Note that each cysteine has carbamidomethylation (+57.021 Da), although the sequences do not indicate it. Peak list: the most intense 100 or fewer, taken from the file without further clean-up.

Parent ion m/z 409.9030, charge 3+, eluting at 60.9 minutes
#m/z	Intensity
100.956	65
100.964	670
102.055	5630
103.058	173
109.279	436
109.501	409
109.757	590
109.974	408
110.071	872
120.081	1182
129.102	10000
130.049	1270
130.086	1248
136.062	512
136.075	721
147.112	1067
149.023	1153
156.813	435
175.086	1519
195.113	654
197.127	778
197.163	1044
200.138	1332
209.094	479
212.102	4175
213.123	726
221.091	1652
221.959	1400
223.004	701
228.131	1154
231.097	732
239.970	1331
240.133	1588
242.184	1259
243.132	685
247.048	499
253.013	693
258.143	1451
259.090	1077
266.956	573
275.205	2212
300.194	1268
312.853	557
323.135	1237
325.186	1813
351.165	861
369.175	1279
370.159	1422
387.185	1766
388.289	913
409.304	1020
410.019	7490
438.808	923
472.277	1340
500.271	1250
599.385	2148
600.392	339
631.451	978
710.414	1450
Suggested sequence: KEEIEPNLKK (0.99)
Formula: C54H94N14O18 | Monoisotopic mass: 1226.6871 Da | Precursor error: +0.1 ppm | Matched intensity: 46% | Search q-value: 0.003 | Taxon: Pseudomonas aeruginosa | Neutral mass: 1226.687 Da | Order not fixed by the main ion series: K1-E2, P6-N7
Labelled peaks:
- 147.11: y1
- 275.21: y2
- 388.29: y3
- 599.39: y5
- 300.19: y5++
- 258.14: b2
- 387.19: b3
- 500.27: b4
- 129.10: y1-H2O
- 130.09: y1-NH3
- 710.41: y6-H2O
- 240.13: b2-H2O
- 369.18: b3-H2O
- 370.16: b3-NH3
- 472.28: a4
- 325.19: PNL internal
- 102.06: E immonium
- 103.06: E immonium M+1
- 600.39: y5 M+1

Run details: Taxonomy: Pseudomonas aeruginosa PAO1. Recorded for this sample: strain: MPAO1; extract: in-gel protease digest. Proteolytic enzyme: chymotrypsin. The experiment used Q Exactive HF as its mass spectrometer.